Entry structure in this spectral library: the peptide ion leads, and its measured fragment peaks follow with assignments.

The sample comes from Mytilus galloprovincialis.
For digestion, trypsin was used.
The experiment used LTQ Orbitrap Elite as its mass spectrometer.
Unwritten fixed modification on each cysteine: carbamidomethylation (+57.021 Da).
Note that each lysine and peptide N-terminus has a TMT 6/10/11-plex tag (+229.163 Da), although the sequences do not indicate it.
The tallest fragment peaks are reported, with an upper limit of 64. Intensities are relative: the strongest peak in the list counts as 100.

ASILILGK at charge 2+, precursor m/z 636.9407
110.072 11
120.081 7
136.077 4
141.103 2
173.130 4
173.151 5
175.120 3
175.157 2
186.154 6
188.161 6
199.182 3
201.124 4
227.177 3
229.168 3
230.172 89 cleaved tag
248.183 13
251.249 84
253.243 76
253.256 82
254.151 3
255.250 100
255.263 69
257.257 71
259.263 60
259.276 62
273.214 14 a1
301.209 22 b1
311.240 2
313.246 3
314.209 6 internal SIL
330.272 2
343.257 4
351.314 5
360.247 12 a2
365.240 2
370.230 2 b2-H2O
376.278 17 y1
388.242 41 b2
432.296 3
433.300 28 y2
473.331 19 a3
483.317 4 b3-H2O
500.340 3
501.326 41 b3
546.385 28 y3
555.357 2
560.397 2
586.417 7 a4
613.419 2
614.411 63 b4
659.469 16 y4
699.496 4 a5
727.496 26 b5
772.555 13 y5
781.524 2
840.577 10 b6
885.631 3 y6
972.664 6 y7
1043.697 3
1114.729 2
1115.730 7
1117.758 8
1119.738 3
1272.872 20 parent
Match probability: 0.99

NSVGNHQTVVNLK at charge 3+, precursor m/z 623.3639
101.070 9 immonium Q
110.071 81 immonium H
131.524 6
136.075 4
136.651 4
169.134 13
175.119 12
175.587 5
194.995 4
199.970 4
207.113 4
213.160 25
230.170 80 cleaved tag
248.180 47
250.111 5
251.247 69
255.248 100
255.261 70
257.255 55
259.262 52
259.274 55
260.834 5
266.699 5
286.698 4
300.926 4
301.630 6
306.857 5
344.213 12 b1
358.856 5
376.275 50 y1
419.721 7 b6²⁺
427.674 5
428.236 7
431.245 18 b2
483.749 8 b7²⁺
489.359 15 y2
509.695 8
511.819 5
513.333 9
530.312 10 b3
587.334 28 b4
603.402 26 y3
604.361 8
620.954 6
639.811 7
641.363 6
673.387 31 a5
701.378 97 b5
702.470 29 y4
713.435 6
741.442 6
794.891 6
801.535 11 y5
821.407 6 b6-NH3
838.447 6
852.584 7
902.580 10 y6
1005.517 8
1170.059 7
1272.272 8
1325.634 7
1431.696 8
1456.926 9
1751.689 9
Match probability: 0.99

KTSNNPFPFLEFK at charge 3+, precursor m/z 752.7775
110.072 2
120.081 5 immonium F
173.151 2
188.161 2
217.135 18
230.172 33 cleaved tag
245.130 15
248.182 2
251.249 28
253.243 30
253.256 27
255.250 38
255.262 24
257.257 25
259.264 19
259.276 27
297.125 2
325.121 3
351.313 2
358.215 4 internal PFL
376.278 17 y1
377.241 4
487.258 2 internal PFLE
490.324 2
501.802 2
523.348 21 y2
528.837 2
559.436 2 a1
577.358 3
587.432 5 b1
634.381 2 y3-H2O
652.390 19 y3
660.484 3 a2
688.480 2 b2
735.440 2
741.403 3 y10²⁺
747.519 4 a3
765.476 14 y4
775.515 6 b3
801.446 2
803.462 2
818.471 2
820.483 2
846.474 4
848.479 3
861.558 11 a4
889.557 10 b4
906.580 2
912.544 11 y5
958.575 11
975.606 56 a5
986.567 6 b5-NH3
1003.599 100 b5
1009.598 28 y6
1014.514 2
1064.603 2
1072.656 5 a6
1100.654 14 b6
1202.705 6
1219.727 16
1230.693 4 b7-NH3
1247.708 4
1346.697 2
1348.703 3
Match probability: 0.99